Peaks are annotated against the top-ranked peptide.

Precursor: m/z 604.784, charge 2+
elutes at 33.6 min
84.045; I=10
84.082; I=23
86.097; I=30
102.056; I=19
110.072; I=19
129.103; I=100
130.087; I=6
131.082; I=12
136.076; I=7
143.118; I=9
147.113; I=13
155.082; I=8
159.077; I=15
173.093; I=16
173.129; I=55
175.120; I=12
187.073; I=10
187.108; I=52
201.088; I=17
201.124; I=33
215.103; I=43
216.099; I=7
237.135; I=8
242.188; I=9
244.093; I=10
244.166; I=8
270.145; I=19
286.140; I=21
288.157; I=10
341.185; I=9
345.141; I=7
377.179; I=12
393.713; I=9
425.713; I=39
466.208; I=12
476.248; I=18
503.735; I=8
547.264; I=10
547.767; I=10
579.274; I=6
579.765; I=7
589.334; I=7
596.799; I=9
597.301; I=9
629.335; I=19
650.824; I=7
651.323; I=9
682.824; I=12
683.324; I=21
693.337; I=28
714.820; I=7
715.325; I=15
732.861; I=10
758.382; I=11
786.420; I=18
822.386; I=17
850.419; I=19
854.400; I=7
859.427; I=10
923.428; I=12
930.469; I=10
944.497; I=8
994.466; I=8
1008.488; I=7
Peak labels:
  175.12 y1
  466.21 y4
  693.34 y7
  822.39 y8
  923.43 y9
  994.47 y10
  215.10 b2
  286.14 b3
  629.34 y7-CH4SO
  758.38 y8-CH4SO
  859.43 y9-CH4SO
  930.47 y10-CH4SO
  187.11 a2
  244.09 EGG internal
  345.14 TEGG internal
  84.05 immonium E-H2O
  86.10 immonium L/I
  102.06 immonium E
ID: DVATEGGLSGM[+15.9949]R
Estimated confidence: 0.99
Competing matches: none
Modifications: oxidation on M11
Monoisotopic mass: 1207.5503 Da
Bonds covered: 6 of 11
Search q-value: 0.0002
Organism: Ectocarpus siliculosus
Precursor neutral mass: 1207.553 Da

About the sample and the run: The sample analysed here came from Ectocarpus siliculosus. Recorded for this sample: strain: Ec32; material: histones from isolated nuclei; extract: acid-extracted histones, SDS-PAGE gel band, protease digest. Proteolysis was carried out with trypsin. Fragment spectra were generated by HCD and measured on Q Exactive HF-X.